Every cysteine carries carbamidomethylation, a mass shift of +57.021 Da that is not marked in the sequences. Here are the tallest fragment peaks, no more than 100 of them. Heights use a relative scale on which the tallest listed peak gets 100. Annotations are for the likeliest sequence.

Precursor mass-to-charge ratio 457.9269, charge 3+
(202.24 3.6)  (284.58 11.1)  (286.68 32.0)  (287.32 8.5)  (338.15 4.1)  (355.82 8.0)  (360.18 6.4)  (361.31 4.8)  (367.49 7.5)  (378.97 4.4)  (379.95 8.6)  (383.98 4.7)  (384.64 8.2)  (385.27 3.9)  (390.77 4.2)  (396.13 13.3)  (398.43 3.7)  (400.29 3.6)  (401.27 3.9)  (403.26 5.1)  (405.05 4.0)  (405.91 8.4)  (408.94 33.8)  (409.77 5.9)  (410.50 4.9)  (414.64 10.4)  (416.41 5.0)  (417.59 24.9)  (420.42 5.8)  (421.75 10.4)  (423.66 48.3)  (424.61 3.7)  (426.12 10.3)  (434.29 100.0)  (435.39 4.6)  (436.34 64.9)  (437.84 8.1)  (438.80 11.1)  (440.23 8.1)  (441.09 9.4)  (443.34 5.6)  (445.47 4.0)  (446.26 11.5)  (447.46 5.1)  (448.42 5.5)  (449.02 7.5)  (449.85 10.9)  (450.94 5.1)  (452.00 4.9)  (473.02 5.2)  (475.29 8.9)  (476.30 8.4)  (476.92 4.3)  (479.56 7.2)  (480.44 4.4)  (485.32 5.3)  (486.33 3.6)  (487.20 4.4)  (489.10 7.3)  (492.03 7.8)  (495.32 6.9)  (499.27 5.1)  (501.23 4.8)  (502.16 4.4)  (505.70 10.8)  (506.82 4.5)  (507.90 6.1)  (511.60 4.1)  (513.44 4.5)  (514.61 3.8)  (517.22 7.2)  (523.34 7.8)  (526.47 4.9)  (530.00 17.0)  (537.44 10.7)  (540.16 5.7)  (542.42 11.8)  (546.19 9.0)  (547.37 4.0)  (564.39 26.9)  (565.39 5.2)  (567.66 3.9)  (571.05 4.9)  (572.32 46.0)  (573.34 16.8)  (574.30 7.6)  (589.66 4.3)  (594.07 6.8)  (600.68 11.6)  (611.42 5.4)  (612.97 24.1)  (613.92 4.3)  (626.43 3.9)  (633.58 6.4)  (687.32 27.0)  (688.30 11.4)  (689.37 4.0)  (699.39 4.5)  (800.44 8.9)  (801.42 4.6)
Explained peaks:
360.18 y3
475.29 y4
572.32 y5
286.68 y5 2+
564.39 y10 2+
612.97 y11 2+
408.94 y11 3+
687.32 b6
800.44 b7
573.34 y5 M+1
688.30 b6 M+1
801.42 b7 M+1
Proposed peptide: FPLDTLIPDGKR
Confidence: 0.99
Modifications: none
Molecular formula: C63H102N16O18
Calculated mass: 1370.7558 Da
Precursor mass error: +2.2 ppm
Matched intensity: 24%
Cleavages seen: 6 of 11
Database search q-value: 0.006
Taxon: Homo sapiens
Observed mass: 1370.759 Da
Order not fixed by the main ion series: L3-L6, G10-R12

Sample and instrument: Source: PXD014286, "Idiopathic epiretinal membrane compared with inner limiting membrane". In terms of species, the sample is from Homo sapiens. Recorded for this sample: material: epiretinal membrane; clinical group: idiopathic epiretinal membrane. Digest: trypsin. Spectra were recorded on Orbitrap Fusion using CID fragmentation. Expect fragment mass errors of up to 0.5 m/z.